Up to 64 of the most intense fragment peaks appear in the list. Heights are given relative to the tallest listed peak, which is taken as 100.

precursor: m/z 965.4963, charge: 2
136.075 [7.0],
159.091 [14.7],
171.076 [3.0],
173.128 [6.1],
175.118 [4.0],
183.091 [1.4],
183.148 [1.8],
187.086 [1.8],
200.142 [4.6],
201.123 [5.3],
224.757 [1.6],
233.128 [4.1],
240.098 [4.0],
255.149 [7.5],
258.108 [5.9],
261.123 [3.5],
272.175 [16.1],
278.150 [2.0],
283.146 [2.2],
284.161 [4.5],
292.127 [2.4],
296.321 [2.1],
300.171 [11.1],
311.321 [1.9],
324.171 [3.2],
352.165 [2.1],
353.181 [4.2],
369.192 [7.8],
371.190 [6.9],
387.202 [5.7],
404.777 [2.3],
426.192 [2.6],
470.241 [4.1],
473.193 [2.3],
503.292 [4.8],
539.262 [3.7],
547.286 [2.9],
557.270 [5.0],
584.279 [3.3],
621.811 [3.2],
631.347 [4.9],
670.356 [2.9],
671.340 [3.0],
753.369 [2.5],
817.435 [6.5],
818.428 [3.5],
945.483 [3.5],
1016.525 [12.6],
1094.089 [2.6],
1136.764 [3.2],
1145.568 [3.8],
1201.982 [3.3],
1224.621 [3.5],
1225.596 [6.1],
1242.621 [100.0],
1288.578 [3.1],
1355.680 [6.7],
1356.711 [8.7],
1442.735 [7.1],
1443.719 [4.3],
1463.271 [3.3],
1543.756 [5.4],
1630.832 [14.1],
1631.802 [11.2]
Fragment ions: 1242.621: y11, 272.175: a2, 159.091: imm. W, 1630.832: y15, 1016.525: y9, 300.171: b2, 369.192: b3-18, 1442.735: y13, 817.435: y7, 1225.596: y11-17, 173.128: LS-28 internal, 387.202: b3, 201.123: LS internal, 557.270: b5-18, 631.347: y6, 503.292: y5, 470.241: b4-18, 175.118: y1, 1145.568: y10, 1224.621: y11-18, 945.483: y8, 621.811: y11^2, 670.356: b6-18
Call: WLSTSIPEAQWQGSLAR
Conf.: 99%
Modifications: none
Chemical formula: C87H132N24O26
Precursor error: +1.9 ppm
Order taken from the database: W1-L2, S5-I6, G13-A16

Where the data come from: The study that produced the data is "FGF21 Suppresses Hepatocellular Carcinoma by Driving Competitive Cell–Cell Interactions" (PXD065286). The analysed material came from Canis lupus familiaris. The sample: strain: MDCK; material: cells; genotype: FLAG-tagged ASK1 stable expression with tetracycline-inducible Scrib shRNA; extract: biotin switch, anti-FLAG immunoprecipitation of ASK1, trypsin digest. enzyme=trypsin. Measured on Q Exactive.